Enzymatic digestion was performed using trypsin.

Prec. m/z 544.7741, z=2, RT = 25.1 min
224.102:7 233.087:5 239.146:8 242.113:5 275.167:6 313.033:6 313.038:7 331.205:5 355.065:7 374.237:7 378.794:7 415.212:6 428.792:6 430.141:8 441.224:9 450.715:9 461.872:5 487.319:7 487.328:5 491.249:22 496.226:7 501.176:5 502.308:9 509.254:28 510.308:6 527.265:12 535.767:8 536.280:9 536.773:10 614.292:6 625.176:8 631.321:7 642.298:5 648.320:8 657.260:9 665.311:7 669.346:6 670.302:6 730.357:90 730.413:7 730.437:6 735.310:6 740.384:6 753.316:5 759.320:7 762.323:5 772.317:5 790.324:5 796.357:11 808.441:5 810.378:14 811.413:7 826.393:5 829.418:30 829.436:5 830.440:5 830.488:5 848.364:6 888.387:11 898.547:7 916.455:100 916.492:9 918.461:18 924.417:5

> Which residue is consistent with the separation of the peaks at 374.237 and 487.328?
The gap equals 113.091 and corresponds to leucine or isoleucine (L/I), which has a residue mass of 113.084.

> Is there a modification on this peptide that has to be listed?
Yes, namely phosphorylation on Y5.

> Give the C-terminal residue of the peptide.
Lysine, K.

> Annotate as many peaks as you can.
275.167 → y2
374.237 → y3
487.328 → y4
730.357 → y5
829.418 → y6
415.212 → y6²⁺
916.455 → y7
509.254 → y8²⁺
242.113 → b3-H2O
796.357 → b7-H2O
924.417 → b8-H2O
535.767 → precursor-H2O²⁺

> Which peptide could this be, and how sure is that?
  ATSVY(ph)LVQK | very strong

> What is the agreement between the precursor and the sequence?
The calculated m/z comes out at 544.7730, for an error of +2.0 ppm.

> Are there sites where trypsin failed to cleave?
No.